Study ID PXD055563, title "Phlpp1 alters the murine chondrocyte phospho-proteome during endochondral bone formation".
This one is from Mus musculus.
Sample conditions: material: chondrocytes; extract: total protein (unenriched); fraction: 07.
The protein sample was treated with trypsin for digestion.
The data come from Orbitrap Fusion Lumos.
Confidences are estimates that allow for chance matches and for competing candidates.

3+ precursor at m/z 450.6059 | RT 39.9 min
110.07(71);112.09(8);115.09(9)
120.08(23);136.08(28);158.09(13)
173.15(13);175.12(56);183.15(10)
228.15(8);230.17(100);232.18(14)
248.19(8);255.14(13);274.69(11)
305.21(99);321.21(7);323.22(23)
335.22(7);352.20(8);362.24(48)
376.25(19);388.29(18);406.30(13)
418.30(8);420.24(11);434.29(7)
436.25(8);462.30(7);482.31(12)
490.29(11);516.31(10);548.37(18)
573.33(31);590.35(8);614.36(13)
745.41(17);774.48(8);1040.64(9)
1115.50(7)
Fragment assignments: 548.37 = y2 +PK[TMTpro], 274.69 = y2++, 362.24 = b1 +[TMTpro]-G, 516.31 = b3 +PG, 573.33 = b4 +G, 745.41 = b6 +AT, 434.29 = y1-NH3, 305.21 = intact tag
Putative IDs: {"[TMTpro]-GPGGATGPK[TMTpro]": "98%"}
Monoisotopic mass: 1348.7960 Da; Precursor error: -0.1 ppm; Bonds covered: 5 of 8; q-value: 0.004; Organism: Mus musculus; Measured neutral mass: 1348.796 Da; Order not fixed by the main ion series: P2-G3, A5-T6, P8-K9